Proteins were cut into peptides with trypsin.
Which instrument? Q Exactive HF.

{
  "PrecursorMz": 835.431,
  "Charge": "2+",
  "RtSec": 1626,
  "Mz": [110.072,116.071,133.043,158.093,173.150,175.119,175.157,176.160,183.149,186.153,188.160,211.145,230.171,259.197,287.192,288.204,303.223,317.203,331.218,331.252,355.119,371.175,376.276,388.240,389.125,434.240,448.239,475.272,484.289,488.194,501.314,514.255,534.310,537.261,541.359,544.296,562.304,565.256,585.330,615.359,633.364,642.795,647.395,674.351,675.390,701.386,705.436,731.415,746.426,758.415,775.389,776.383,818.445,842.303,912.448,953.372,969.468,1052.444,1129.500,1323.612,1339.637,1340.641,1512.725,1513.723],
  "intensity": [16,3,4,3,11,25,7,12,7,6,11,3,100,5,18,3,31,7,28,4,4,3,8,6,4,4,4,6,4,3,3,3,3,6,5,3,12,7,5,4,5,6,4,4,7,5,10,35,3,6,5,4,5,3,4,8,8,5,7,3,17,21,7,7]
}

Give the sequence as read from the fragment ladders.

The neutral mass is 1668.847 Da for the 2+ precursor at m/z 835.431.

Stepping through the y ions from the C-terminus, beginning from water plus a proton (19.018):
y1 175.119: +156.101 = R
y2 288.204: +113.085 = L/I
y4 501.314: +213.110 = a gap that may be G + R, or N + V (this step gives no order)
y5 615.359: +114.045 = N
y6 775.389: +160.030 = C(+57.02)
y7 912.448: +137.059 = H
y8 969.468: +57.020 = G
y9 1129.500: +160.032 = C(+57.02)
y11 1339.637: +210.137 = a gap that may be L/I + P (this step gives no order)
Going from the last y ion to the whole peptide (MH+): 330.22 = T with the terminal +229.16

The b series is read from the N-terminus and starts from a proton (1.007):
b1 331.218: +330.211 = T with the terminal +229.16
b3 541.359: +210.141 = a gap that may be L/I + P (this step gives no order)
b4 701.386: +160.027 = C(+57.02)
b5 758.415: +57.029 = G

Putting the steps together: [TMT6plex]-T<210.141>C[Carbamidomethyl]GHC[Carbamidomethyl]N<213.110>LR. This is not a full sequence. Any L could be I.

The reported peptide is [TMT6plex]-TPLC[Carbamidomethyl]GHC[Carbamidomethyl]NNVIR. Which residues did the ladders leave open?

Gap 210.141 -> PL (210.137)
Gap 213.110 -> NV (213.111)
Whole peptide: calculated 1668.839 Da, measured 1668.847.

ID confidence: high
Fragment matches:
175.119  y1
288.204  y2
501.314  y4
615.359  y5
775.389  y6
912.448  y7
969.468  y8
1129.500  y9
565.256  y9++
1339.637  y11
331.218  b1
541.359  b3
701.386  b4
758.415  b5
448.239  b6++
158.093  y1-NH3
484.289  y4-NH3
303.223  a1
355.119  internal-C[Carbamidomethyl]GH
371.175  internal-PLC[Carbamidomethyl]
389.125  internal-C[Carbamidomethyl]NN
488.194  internal-C[Carbamidomethyl]NNV
110.072  imm H
133.043  imm C(cam)
230.171  cleaved tag
1340.641  y11 isotope